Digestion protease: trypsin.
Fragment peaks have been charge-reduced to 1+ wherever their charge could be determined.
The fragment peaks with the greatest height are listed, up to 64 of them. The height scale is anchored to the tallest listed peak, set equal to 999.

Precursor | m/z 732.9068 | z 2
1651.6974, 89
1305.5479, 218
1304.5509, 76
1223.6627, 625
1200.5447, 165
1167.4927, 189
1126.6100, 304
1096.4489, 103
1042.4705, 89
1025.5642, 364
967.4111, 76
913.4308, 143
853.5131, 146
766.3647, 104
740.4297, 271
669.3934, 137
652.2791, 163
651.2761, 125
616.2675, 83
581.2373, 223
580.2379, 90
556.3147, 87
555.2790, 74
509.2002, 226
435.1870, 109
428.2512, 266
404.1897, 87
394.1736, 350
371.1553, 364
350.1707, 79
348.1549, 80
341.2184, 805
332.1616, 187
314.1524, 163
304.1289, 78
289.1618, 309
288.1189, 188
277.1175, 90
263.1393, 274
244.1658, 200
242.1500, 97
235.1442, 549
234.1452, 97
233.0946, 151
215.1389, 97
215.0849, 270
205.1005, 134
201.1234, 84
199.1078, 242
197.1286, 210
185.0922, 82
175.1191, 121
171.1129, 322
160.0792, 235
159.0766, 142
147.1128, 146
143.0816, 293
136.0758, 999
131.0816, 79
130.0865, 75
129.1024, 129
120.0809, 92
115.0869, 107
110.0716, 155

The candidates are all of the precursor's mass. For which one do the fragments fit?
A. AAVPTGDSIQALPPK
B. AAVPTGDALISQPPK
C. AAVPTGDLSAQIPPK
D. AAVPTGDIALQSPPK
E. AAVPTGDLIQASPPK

Answer: D
The counts of b and y ions that match are 9 for A, 11 for B, 10 for C, 13 for D and 11 for E.

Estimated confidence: confident
Fragment annotation: {"y3": 341.2184, "y12": 1223.6627, "internal PTGD": 371.1553, "y10": 1025.5642, "y11": 1126.6100, "b2": 143.0816, "y7": 740.4297, "y4": 428.2512, "y2": 244.1658, "y8": 853.5131, "y1": 147.1128, "y6": 669.3934, "y1-18": 129.1024, "a2": 115.0869, "b3": 242.1500, "y5": 556.3147, "y1-17": 130.0865, "internal PTGDIA": 555.2790}